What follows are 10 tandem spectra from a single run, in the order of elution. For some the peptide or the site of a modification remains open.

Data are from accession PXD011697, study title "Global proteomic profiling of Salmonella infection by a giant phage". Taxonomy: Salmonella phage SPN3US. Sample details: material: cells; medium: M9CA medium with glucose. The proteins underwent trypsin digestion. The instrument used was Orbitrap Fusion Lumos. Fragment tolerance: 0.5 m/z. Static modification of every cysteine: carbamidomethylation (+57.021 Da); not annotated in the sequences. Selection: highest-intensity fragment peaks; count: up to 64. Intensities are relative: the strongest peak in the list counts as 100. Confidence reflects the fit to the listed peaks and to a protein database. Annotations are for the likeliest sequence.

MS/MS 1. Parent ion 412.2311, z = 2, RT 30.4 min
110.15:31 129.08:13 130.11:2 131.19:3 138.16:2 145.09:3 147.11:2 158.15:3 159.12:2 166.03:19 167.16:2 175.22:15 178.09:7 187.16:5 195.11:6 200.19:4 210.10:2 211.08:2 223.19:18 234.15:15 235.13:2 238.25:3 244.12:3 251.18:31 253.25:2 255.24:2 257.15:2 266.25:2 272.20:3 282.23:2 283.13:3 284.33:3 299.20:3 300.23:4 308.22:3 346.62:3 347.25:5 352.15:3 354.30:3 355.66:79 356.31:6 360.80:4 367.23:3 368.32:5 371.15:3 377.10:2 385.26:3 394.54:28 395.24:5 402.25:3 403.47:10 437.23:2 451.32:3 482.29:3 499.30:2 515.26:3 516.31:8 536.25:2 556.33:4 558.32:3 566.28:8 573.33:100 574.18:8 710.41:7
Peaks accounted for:
y1 +R: 175.22
y3 +QV: 402.25
y4 +N: 516.31
y5 +G: 573.33
y6 +H: 710.41
y6(2+): 355.66
b2 +LH: 251.18
b3 +G: 308.22
y1-NH3: 158.15
y2-NH3: 257.15
y3-NH3: 385.26
y4-NH3: 499.30
y5-NH3: 556.33
b2-NH3: 234.15
a2: 223.19
parent-H2O(2+): 403.47
immonium H: 110.15
y5 iso1: 574.18
ID: LHGNQVR (confidence 0.99)
Measured neutral mass: 822.448 Da

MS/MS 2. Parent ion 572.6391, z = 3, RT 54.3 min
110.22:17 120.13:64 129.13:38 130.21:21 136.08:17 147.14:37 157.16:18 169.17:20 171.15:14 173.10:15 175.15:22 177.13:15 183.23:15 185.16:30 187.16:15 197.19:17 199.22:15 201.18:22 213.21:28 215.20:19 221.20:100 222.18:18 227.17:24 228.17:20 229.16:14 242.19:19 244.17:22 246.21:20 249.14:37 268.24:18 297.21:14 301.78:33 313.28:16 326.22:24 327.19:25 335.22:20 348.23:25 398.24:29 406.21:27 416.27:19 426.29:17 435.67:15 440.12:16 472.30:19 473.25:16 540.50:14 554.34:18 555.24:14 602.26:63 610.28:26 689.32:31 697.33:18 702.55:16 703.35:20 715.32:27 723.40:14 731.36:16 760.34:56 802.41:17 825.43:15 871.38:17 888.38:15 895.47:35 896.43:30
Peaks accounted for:
y1 +K: 147.14
y3 +GM: 335.22
y4 +A: 406.21
y6 +PV: 602.26
y6(2+): 301.78
y7 +S: 689.32
y8 +A: 760.34
y9 +Q: 888.38
y16(2+): 802.41
b2 +LG: 171.15
b4 +VQ: 398.24
b7 +STE: 715.32
y1-H2O: 129.13
b7-H2O: 697.33
a3: 242.19
ID: LGVQSTEIQASPVAGMK (confidence 0.99)
Measured neutral mass: 1714.895 Da

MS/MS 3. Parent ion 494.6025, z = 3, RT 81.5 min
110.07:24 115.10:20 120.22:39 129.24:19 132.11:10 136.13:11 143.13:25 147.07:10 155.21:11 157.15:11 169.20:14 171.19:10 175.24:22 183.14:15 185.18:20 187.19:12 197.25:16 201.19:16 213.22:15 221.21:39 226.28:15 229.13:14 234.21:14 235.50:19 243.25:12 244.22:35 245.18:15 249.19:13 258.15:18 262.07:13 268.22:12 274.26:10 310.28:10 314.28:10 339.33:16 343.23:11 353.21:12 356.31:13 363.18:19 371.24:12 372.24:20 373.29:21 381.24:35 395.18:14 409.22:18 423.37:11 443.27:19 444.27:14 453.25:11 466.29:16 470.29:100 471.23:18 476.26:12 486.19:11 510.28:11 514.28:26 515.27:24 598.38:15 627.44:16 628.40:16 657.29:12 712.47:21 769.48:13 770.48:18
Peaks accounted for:
y1 +R: 175.24
y2 +V: 274.26
y3 +V: 373.29
y4 +P: 470.29
y5 +Q: 598.38
y6 +N: 712.47
b2 +TF: 249.19
b3 +N: 363.18
b4 +F: 510.28
b5 +F: 657.29
b6 +I: 770.48
y1-H2O: 157.15
y3-NH3: 356.31
a2: 221.21
immonium F: 120.22
y4 iso1: 471.23
ID: TFNFFINQPVVR (confidence 0.99)
Measured neutral mass: 1480.786 Da

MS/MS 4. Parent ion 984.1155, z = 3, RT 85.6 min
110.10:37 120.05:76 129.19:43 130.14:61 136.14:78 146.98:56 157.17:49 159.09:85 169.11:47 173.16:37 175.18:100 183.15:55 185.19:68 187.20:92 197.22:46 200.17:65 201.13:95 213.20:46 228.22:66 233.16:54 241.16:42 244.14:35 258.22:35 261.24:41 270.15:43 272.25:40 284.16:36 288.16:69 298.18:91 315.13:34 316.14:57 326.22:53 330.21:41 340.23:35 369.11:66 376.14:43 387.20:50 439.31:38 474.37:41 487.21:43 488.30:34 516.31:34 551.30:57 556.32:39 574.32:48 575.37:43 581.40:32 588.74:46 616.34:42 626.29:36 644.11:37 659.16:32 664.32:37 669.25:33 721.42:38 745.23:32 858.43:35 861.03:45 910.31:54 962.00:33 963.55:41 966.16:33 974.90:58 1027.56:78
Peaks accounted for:
y1 +R: 175.18
y5: 551.30
y6 +I: 664.32
y9 +PEH: 1027.56
y16(2+): 861.03
b2 +EW: 316.14
b3 +A: 387.20
b4 +E: 516.31
y1-H2O: 157.17
a2: 288.16
immonium H: 110.10
immonium F: 120.05
immonium W: 159.09
ID: EWAEAGFLNIVGGCCGTTPEHIAAM[Oxidation]SR (confidence 0.90)
Measured neutral mass: 2949.325 Da

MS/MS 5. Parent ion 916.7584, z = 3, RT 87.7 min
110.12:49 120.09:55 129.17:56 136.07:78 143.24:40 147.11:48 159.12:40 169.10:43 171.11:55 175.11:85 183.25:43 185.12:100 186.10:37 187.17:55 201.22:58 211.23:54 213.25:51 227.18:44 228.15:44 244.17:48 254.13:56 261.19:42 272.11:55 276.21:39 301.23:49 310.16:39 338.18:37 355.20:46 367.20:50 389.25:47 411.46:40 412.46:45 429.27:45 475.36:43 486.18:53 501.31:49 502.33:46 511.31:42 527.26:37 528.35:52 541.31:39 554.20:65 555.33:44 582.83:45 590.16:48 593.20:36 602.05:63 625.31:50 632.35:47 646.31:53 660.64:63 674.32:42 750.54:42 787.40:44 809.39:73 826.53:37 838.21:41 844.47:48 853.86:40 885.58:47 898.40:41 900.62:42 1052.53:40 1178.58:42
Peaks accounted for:
y1 +R: 175.11
y2 +T: 276.21
y4 +FM: 554.20
y10: 1178.58
b8: 826.53
b15(2+): 750.54
b5 or b11(2+): 528.35
immonium H: 110.12
immonium F: 120.09
ID: TMSHAAQVASAM[Oxidation]ILAAAGHEDDFMTR (confidence 0.90)
Measured neutral mass: 2747.253 Da

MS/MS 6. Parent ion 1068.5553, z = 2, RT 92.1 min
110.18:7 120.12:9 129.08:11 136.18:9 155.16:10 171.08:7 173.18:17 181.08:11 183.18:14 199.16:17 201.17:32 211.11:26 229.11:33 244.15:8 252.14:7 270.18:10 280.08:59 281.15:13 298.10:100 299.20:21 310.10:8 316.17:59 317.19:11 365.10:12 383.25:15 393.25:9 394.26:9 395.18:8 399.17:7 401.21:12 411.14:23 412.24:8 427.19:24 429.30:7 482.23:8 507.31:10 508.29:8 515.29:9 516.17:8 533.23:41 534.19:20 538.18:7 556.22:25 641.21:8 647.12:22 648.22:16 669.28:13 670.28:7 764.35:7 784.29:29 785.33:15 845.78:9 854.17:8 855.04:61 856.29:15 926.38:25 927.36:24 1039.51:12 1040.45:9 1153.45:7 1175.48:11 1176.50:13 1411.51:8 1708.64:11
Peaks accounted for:
y7: 926.38
y14(2+): 855.04
b5: 556.22
y1-H2O: 129.08
b4-NH3: 411.14
b5-H2O: 538.18
y2 or b2: 244.15
immonium H: 110.18
immonium Y: 136.18
b4-NH3 iso1: 412.24
ID: ENLAQANLKLDRHYPEPK (confidence 0.55) or ENLASNLLALELHLDAEDR (confidence 0.05)
Different peptides fit this precursor.
Measured neutral mass: 2135.096 Da

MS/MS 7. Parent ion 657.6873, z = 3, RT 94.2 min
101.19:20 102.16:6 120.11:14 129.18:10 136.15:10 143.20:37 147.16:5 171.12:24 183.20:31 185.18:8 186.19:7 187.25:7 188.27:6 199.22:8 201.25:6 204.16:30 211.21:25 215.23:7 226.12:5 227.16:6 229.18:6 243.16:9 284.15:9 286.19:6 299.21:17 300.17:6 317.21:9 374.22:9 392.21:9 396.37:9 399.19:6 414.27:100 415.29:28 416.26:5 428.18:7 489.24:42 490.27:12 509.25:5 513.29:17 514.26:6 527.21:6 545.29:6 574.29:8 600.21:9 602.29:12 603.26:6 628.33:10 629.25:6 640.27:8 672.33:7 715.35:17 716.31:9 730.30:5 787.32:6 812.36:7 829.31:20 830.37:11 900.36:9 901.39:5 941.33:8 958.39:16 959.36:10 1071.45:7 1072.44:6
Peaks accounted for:
y1 +K: 147.16
y2 +G: 204.16
y3 +I: 317.21
y4 +P: 414.27
y5 +V: 513.29
y6 +D: 628.33
y7 +S: 715.35
y8 +N: 829.31
y9 +E: 958.39
y10 +L: 1071.45
b2 +GL: 171.12
b5 +QPL: 509.25
b7 +YD: 787.32
b8 +I: 900.36
y1-H2O: 129.18
y8-NH3: 812.36
a2: 143.20
b3 or y3-H2O: 299.21
immonium Y: 136.15
y4 iso1: 415.29
y5 iso1: 514.26
y7 iso1: 716.31
y8 iso1: 830.37
b8 iso1: 901.39
y9 iso1: 959.36
y10 iso1: 1072.44
ID: GLQPLYDILENSDVPIGK (confidence 0.99)
Measured neutral mass: 1970.040 Da

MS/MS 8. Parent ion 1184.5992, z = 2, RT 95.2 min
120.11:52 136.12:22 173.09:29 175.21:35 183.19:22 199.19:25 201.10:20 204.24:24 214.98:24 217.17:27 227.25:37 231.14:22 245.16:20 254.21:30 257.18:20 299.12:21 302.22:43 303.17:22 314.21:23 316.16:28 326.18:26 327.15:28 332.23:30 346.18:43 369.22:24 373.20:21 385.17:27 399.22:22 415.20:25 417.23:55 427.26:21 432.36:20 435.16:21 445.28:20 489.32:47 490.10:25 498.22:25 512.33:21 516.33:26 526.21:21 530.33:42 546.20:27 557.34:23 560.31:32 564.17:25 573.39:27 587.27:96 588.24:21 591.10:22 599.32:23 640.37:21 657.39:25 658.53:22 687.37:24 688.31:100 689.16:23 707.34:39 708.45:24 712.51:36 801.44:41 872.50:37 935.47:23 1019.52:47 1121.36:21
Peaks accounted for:
y2 +GK: 204.24
y4 +GA: 332.23
y6 +PT: 530.33
y7 +G: 587.27
y8 +T: 688.31
y9 +I: 801.44
y10 +A: 872.50
y11 +F: 1019.52
b2 +VD: 214.98
y3-H2O: 257.18
y4-H2O: 314.21
y5-H2O: 415.20
b4-H2O: 445.28
b5-H2O: 516.33
a4: 435.16
immonium F: 120.11
y7 iso1: 588.24
y8 iso1: 689.16
ID: VDFTAEPFASNGLFAITGPTGAGK (confidence 0.90)
Measured neutral mass: 2367.184 Da

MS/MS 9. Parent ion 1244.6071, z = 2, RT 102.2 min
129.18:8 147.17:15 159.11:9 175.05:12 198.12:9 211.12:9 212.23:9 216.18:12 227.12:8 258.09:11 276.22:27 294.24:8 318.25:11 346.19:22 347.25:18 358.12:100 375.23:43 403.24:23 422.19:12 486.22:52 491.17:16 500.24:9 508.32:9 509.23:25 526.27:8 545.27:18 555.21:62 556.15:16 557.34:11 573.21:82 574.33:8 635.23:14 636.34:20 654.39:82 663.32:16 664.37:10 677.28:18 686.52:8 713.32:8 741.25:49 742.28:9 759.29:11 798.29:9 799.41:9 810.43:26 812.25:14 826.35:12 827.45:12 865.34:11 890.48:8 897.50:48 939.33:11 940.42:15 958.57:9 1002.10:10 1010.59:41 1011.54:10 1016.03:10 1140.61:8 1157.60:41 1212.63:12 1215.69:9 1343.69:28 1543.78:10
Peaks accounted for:
y1 +K: 147.17
y2 +E: 276.22
y5 +PLA: 557.34
y6 +P: 654.39
y7 +R: 810.43
y8 +S: 897.50
y9 +L: 1010.59
y10 +F: 1157.60
y11 +W: 1343.69
y13 +AE: 1543.78
y15(2+) +AD: 865.34
y16(2+) +W: 958.57
y17(2+) +S: 1002.10
b2 +[Gln->pyro-Glu]-QV: 211.12
b3 +M[Oxidation]: 358.12
b4 +Q: 486.22
b5 +S: 573.21
b6 +W: 759.29
y1-H2O: 129.18
y2-H2O: 258.09
y6-H2O: 636.34
y10-NH3: 1140.61
b5-H2O: 555.21
b6-H2O: 741.25
b7-H2O: 812.25
a5: 545.27
immonium W: 159.11
b5 iso1: 574.33
y9 iso1: 1011.54
ID: [Gln->pyro-Glu]-QVM[Oxidation]QSWADAEWFLSRPPLAEK (confidence 0.99)
Measured neutral mass: 2487.200 Da

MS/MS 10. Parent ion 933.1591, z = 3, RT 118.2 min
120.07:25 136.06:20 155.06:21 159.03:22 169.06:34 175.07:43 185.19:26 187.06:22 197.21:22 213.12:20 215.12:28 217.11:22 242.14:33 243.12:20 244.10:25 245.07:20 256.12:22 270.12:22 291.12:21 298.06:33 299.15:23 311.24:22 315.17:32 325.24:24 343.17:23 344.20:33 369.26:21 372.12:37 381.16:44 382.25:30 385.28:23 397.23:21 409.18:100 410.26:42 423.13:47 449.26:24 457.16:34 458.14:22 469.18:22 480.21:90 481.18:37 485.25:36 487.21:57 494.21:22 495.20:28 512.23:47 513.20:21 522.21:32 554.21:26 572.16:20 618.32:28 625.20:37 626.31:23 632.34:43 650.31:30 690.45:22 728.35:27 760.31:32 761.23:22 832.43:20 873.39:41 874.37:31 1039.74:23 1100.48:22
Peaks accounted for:
y1 +R: 175.07
y5: 632.34
y6 +Q: 760.31
y7 +I: 873.39
y9 +NI: 1100.48
b4: 409.18
b5 +A: 480.21
b7 +LG: 650.31
a2: 155.06
a4 or y6(2+): 381.16
immonium F: 120.07
b5 iso1: 481.18
ID: [Gln->pyro-Glu]-QAILALGAPGTFMTQDVNIIQSQIER (confidence 0.90)
Measured neutral mass: 2796.455 Da